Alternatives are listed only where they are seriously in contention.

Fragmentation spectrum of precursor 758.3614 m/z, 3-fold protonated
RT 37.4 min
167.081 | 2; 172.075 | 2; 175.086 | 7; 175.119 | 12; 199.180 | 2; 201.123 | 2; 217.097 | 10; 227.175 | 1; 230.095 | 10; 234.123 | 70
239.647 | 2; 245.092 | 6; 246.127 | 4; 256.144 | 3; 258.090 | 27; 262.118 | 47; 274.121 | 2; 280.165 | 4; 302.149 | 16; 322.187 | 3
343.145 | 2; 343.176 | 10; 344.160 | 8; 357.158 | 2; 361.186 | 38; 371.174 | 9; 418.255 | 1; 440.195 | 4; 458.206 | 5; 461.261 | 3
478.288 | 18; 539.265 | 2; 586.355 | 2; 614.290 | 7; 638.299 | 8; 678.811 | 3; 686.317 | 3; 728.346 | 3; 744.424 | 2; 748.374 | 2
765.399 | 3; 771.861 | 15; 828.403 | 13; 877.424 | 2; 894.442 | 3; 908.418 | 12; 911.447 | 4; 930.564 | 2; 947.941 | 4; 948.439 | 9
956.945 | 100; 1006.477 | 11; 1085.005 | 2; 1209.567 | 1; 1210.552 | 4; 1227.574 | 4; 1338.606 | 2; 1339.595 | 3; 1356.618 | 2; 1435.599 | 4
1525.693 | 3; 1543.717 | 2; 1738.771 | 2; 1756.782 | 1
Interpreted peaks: nothing assigned
Leading candidate: none found
Neutral mass: 2272.062 Da

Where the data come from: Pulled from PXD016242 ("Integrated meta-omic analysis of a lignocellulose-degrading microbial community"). Conditions of this sample: organism: SEM1b microbial consortium (Ruminiclostridium thermocellum, Coprothermobacter proteolyticus, Methanothermobacter thermautotrophicus and others); material: cells from culture; medium: spruce cellulose medium; time: 18 h. Proteins were proteolysed with trypsin. The instrument in this experiment was Q Exactive; ions were fragmented by HCD.